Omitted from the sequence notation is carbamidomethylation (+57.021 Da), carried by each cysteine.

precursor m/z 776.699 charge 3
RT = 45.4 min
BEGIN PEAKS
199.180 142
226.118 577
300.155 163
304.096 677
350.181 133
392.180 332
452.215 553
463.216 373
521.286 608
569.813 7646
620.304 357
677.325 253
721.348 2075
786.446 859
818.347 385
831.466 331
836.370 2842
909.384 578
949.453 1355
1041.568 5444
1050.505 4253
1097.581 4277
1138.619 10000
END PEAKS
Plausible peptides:
  YDLAVSTEGDQVTLDTGVDSSR, 0.90
Modified residues: none
Molecular formula: C96H154N26O41
Calculated mass: 2327.0765 Da
Matched intensity: 27%
Backbone bonds with an ion: 7 of 21
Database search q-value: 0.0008
Neutral mass: 2327.075 Da
Labelled peaks:
- y6, 620.304
- y7, 721.348
- y8, 836.370
- y9, 949.453
- y10, 1050.505
- b3, 392.180
- b4, 463.216
- internal DLA, 300.155

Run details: Digestion enzyme: trypsin. Source instrument: Q Exactive.